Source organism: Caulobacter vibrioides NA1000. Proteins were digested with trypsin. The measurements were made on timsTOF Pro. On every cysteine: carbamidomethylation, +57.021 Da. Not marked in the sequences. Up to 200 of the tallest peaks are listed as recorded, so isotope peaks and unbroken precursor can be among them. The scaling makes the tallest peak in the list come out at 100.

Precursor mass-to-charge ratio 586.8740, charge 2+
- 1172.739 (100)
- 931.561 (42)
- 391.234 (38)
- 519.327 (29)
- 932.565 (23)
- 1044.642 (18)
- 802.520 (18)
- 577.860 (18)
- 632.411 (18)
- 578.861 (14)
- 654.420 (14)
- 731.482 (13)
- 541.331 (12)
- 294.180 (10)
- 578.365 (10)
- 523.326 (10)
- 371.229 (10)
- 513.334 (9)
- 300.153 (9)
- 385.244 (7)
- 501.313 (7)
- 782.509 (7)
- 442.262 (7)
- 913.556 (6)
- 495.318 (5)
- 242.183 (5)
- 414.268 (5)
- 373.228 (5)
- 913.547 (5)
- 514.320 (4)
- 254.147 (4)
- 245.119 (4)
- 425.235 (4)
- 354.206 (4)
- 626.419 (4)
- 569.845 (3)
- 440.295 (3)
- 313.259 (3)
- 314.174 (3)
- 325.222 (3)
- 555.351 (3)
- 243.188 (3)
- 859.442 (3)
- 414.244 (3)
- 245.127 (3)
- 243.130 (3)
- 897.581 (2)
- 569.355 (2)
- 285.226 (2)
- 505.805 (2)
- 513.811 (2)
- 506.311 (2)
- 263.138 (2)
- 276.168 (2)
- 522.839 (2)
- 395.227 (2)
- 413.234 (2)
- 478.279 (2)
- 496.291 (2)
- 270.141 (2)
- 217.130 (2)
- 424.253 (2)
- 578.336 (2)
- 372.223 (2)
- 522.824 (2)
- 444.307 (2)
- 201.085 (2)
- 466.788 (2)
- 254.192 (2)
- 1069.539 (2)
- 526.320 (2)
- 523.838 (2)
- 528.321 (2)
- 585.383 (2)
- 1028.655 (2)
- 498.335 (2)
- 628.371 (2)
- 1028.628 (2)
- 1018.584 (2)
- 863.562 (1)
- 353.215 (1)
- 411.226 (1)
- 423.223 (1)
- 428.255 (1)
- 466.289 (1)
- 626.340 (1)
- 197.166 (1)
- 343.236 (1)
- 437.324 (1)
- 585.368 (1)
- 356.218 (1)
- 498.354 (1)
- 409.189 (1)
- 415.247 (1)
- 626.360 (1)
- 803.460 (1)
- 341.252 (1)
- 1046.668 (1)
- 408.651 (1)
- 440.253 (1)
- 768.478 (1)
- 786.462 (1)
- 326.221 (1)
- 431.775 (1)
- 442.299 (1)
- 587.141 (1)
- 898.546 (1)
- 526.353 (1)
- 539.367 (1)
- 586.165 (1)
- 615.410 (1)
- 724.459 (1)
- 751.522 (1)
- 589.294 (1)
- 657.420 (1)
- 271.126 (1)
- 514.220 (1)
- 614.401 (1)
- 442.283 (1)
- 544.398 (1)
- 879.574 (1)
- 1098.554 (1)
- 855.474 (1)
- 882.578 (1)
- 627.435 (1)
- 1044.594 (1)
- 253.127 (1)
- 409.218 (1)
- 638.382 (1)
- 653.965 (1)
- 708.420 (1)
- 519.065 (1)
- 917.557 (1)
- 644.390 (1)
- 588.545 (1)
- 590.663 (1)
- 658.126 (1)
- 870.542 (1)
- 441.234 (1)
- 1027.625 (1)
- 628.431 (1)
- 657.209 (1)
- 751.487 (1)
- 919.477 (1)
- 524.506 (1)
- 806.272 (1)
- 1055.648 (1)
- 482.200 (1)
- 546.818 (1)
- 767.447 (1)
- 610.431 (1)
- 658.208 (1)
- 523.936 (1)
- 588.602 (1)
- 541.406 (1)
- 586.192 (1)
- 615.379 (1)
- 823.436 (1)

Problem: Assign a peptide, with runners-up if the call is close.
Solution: KIEAVIKPFK, very strong

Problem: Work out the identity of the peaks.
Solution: int. EA (201.085), b_2 (242.183), int. PF (245.127), y_2-H2O (276.168), y_2 (294.180), int. EAV (300.153), int. VIK (341.252), a_3 (343.236), b_3-H2O (353.215), b_3-NH3 (354.206), b_3 (371.229), y_3 (391.234), a_4 (414.268), b_4-H2O (424.253), b_4-NH3 (425.235), b_8-NH3^2 (431.775), b_8^2 (440.295), b_4 (442.262), y_8^2 (466.289), y_4-H2O (501.313), a_5 (513.334), b_9^2 (513.811), y_9-NH3^2 (514.320), y_4 (519.327), y_9^2 (522.824), b_5-H2O (523.326), b_5 (541.331), precursor-H2O^2 (577.860), precursor-H2O^2 iso1 (578.365), precursor-H2O^2 iso2 (578.861), y_5-NH3 (615.379), a_6 (626.419), y_5 (632.411), b_6 (654.420), y_6 (731.482), b_7 (782.509), y_7 (802.520), b_8 (879.574), y_8-H2O (913.547), y_8 (931.561), y_8 iso1 (932.565), y_9-NH3 (1027.625), y_9 (1044.642), precursor (1172.739)

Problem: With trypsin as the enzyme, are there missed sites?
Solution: The sequence shows 1: after K1.